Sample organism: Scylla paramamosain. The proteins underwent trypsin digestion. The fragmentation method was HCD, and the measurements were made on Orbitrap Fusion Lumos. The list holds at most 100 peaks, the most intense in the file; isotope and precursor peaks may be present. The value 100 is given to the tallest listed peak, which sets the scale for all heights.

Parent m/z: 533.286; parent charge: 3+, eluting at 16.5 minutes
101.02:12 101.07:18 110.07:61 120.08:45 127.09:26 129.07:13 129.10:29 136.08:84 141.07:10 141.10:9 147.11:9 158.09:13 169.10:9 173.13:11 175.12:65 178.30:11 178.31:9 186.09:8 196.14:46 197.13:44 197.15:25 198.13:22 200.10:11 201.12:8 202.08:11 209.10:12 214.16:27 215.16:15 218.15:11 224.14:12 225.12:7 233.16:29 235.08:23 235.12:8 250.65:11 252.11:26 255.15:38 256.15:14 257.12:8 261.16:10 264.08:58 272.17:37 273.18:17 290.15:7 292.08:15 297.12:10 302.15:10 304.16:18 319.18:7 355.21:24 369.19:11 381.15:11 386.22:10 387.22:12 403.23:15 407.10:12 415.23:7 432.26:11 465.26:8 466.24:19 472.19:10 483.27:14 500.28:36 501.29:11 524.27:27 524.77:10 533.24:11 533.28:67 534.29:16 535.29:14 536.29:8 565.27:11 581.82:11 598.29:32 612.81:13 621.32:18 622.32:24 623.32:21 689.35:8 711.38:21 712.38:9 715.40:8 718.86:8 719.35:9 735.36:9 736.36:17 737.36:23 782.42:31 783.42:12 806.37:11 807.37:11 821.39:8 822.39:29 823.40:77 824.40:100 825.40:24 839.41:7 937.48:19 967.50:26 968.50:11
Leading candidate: IFK[+43.0058]AQGQALDQHAK, 0.85
Theoretical neutral mass: 1596.8372 Da | Matched intensity: 24% | Protein: Malate dehydrogenase (O3P69_013232, A0AAW0TZ56) | Location: 108-121 | Species: Scylla paramamosain | Neutral mass: 1596.836 Da | Residues whose order the peaks leave open: I1-F2, A4-Q5, G6-Q7
Assigned peaks:
m/z 101.07: imm. Q
m/z 110.07: imm. H
m/z 120.08: imm. F
m/z 129.10: y1-H2O+
m/z 147.11: y1+
m/z 201.12: y2-NH3+
m/z 218.15: y2+
m/z 233.16: a2+
m/z 257.12: int. AQG
m/z 261.16: b2+
m/z 355.21: y3+
m/z 381.15: int. DQH
m/z 415.23: b3-NH3+
m/z 432.26: b3+
m/z 465.26: y4-H2O+
m/z 466.24: y4-NH3+
m/z 483.27: y4+
m/z 598.29: y5+
m/z 622.32: b11++
m/z 711.38: y6+
m/z 712.38: y6+ isotope
m/z 782.42: y7+
m/z 783.42: y7+ isotope
m/z 967.50: y9+
m/z 968.50: y9+ isotope